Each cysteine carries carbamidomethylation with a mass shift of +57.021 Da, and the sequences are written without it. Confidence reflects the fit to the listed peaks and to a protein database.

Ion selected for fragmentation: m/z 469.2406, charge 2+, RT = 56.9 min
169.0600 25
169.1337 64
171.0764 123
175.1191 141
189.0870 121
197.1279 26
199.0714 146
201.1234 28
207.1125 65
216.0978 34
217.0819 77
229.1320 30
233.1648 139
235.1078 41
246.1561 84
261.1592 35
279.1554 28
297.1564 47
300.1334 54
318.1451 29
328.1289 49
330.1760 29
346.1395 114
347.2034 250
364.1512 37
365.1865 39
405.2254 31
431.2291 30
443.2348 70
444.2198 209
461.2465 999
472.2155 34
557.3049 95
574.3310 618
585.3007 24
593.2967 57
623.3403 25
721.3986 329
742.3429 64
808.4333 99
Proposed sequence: ESFLNTAR (confidence 0.99)
Modifications: none
Molecular formula: C40H64N12O14
Precursor mass error: +0.2 ppm
Cleavages seen: 7 of 7
Specificity: one end was not made by the enzyme
Annotation: 175.12 is y1, 189.09 is a2, 199.07 is b2-H2O, 207.11 is int(SF-CO), 216.10 is int(NT), 217.08 is b2, 229.13 is y2-NH3, 233.16 is int(FL-CO), 235.11 is int(SF), 246.16 is y2, 261.16 is int(FL), 279.16 is y5-NH3²⁺, 330.18 is y3-NH3, 346.14 is b3-H2O, 347.20 is y3, 364.15 is b3, 443.23 is y4-H2O, 444.22 is y4-NH3, 461.25 is y4, 557.30 is y5-NH3, 574.33 is y5, 721.40 is y6, 808.43 is y7

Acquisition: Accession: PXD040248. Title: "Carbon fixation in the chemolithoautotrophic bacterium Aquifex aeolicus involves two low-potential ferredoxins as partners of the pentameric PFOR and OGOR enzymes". The sample comes from Aquifex aeolicus. Sample details: strain: VF5; material: cells; medium: SME mineral medium with thiosulfate under H2/CO2; time: late exponential phase; extract: total protein extract (5% SDS), S-Trap digestion. Digest: trypsin. These are HCD spectra acquired on Q Exactive.